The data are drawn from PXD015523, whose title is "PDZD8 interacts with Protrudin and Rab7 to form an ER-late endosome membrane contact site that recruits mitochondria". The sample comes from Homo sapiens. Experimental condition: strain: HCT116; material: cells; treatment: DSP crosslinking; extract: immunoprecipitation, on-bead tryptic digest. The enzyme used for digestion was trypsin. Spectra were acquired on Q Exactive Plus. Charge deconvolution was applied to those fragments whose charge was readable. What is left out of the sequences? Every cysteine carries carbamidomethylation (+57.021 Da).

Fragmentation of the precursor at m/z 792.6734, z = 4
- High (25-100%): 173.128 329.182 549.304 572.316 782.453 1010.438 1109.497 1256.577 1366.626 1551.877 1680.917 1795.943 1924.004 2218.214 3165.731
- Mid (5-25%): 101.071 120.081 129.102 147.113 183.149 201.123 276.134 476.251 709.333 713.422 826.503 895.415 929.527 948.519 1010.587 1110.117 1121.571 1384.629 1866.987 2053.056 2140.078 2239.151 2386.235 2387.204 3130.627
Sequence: KDGLVSLLTTSEGADEPQRLQFPLPTAQR
Match confidence: 90%
Mods: none
Formula: C138H227N39O46
Monoisotopic mass: 3166.6622 Da
Error: +0.7 ppm
Explained intensity: 49%
Stretches of unproven order: K1-L7, P17-Q21, P23-L24, P25-R29
Explained peaks:
572.316 → y5
782.453 → y7
929.527 → y8
1551.877 → y13
1680.917 → y14
1795.943 → y15
1866.987 → y16
1924.004 → y17
2053.056 → y18
2140.078 → y19
713.422 → b7
826.503 → b8
2239.151 → b21
2386.235 → b22
1010.587 → b10-H2O
173.128 → internal SL-CO
201.123 → internal SL
276.134 → internal QF
101.071 → immonium Q
120.081 → immonium F